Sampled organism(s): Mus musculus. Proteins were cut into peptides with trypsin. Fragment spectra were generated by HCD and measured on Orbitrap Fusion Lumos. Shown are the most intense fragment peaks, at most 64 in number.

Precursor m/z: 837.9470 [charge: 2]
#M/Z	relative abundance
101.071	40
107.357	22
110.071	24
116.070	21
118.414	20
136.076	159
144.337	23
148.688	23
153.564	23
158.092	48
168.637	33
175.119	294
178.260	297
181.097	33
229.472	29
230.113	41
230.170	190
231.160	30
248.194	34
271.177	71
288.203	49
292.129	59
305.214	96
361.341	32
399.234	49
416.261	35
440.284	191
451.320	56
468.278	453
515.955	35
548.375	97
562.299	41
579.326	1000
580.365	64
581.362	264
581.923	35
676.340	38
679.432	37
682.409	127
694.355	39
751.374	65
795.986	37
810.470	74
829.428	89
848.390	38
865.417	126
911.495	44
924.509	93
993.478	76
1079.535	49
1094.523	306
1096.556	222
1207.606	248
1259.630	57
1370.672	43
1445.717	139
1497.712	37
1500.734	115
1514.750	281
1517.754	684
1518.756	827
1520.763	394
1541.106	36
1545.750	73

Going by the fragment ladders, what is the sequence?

The neutral mass is 1673.879 Da for the 2+ precursor at m/z 837.9470.

Starting from water plus a proton (19.018), the y series reads from the C-terminus:
y1 175.119: +156.101 = R
y2 288.203: +113.084 = L/I
y3 416.261: +128.058 = Q
y4 579.326: +163.065 = Y
y5 694.355: +115.029 = D
y6 751.374: +57.019 = G
y7 865.417: +114.043 = N
y8 993.478: +128.061 = Q
y9 1094.523: +101.045 = T
y10 1207.606: +113.083 = L/I
From the end of the y ladder to the whole peptide (MH+): 467.28 = Y with the terminal +304.21

b ions: N-terminus first, starting mass one proton (1.007):
b1 468.278: +467.271 = Y with the terminal +304.21
b2 581.362: +113.084 = L/I
b3 682.409: +101.047 = T
b4 810.470: +128.061 = Q
b5 924.509: +114.039 = N
b7 1096.556: +172.047 = a mass that would fit D + G
b8 1259.630: +163.074 = Y
From the last b ion up to MH+ less water: 397.25 = a stretch that the mass alone does not identify

Peptide match (tmtpro)-YITQNGDYQLR; calc. mass 1673.870 Da. Caveat: nothing in these steps tells L from I.

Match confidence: 99%
Fragment annotation: {"y4": 579.326, "b1": 468.278, "y9": 1094.523, "y1": 175.119, "b2": 581.362, "y10": 1207.606, "b7": 1096.556, "a1": 440.284, "imm Y": 136.076, "b3": 682.409, "y7": 865.417, "intact tag": 305.214, "b5": 924.509, "prec-NH3++": 829.428, "y8": 993.478, "b4": 810.470, "y2-NH3": 271.177, "y6": 751.374, "internal YQ": 292.129, "b8": 1259.630, "b7-NH3": 1079.535, "y3-NH3": 399.234, "y2": 288.203, "y1-NH3": 158.092, "internal TQ": 230.113, "y4-NH3": 562.299, "imm Q": 101.071, "y5": 694.355, "y7-NH3": 848.390, "y5-H2O": 676.340, "y3": 416.261}